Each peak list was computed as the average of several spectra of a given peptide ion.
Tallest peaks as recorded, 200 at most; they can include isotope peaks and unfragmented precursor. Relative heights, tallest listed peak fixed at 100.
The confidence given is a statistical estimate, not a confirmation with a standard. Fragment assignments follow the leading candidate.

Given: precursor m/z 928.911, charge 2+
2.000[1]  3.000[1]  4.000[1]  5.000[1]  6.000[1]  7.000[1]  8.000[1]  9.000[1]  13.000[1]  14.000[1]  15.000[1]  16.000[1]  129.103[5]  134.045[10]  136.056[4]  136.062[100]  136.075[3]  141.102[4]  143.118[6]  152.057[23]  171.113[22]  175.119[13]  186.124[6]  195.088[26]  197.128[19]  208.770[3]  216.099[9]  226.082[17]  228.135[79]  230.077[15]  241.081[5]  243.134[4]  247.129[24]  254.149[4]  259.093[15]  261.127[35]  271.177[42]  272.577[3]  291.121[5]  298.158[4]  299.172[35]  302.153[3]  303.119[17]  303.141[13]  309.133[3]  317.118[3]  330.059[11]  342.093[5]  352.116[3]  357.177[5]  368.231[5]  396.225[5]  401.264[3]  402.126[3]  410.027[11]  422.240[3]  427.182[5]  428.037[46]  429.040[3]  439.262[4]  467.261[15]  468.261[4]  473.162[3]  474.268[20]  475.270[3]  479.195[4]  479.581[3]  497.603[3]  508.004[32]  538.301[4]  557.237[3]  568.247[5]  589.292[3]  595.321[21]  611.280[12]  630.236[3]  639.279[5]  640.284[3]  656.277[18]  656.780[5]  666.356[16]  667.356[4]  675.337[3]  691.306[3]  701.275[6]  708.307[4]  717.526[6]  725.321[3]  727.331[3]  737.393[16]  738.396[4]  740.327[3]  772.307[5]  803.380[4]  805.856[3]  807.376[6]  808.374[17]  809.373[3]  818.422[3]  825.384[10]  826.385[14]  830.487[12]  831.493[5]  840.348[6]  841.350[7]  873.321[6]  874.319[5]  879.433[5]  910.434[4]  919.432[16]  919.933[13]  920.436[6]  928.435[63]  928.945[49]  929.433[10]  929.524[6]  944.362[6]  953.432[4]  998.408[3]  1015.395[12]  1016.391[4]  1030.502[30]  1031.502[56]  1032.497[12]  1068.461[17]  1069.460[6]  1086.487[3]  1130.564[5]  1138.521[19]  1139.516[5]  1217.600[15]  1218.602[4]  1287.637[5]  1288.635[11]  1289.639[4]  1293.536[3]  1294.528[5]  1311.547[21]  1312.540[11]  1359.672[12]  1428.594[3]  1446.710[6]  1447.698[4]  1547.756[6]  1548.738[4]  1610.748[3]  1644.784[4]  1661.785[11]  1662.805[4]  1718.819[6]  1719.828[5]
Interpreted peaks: y(1) 134.045; y(2) 247.129; b(2) 171.113; b(3) 228.135; b(4) 299.172; b(5) 396.225; b(6) 467.261; b(7) 595.321; b(8) 666.356; b(9) 737.393; b(13) 1138.521; a(2) 143.118; a(4) 271.177; a(5) 368.231; a(6) 439.262; internal-GN[Deamidated]ND 402.126; b(6) M+1 468.261; b(8) M+1 667.356; b(9) M+1 738.396; b(13) M+1 1139.516
Top hit: VAGAPAQAAGN[Deamidated]NDLDN[Deamidated]ELD (prob. 0.50) or VAGAPAQAAGNN[Deamidated]DLDN[Deamidated]ELD (prob. 0.45)
Localization is not certain.
Source protein: PTS system mannose-specific EIIC component (manY, P69801); Position in protein: 248-266; Organism: Escherichia coli

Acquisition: Species: Escherichia coli. Fragmentation = HCD.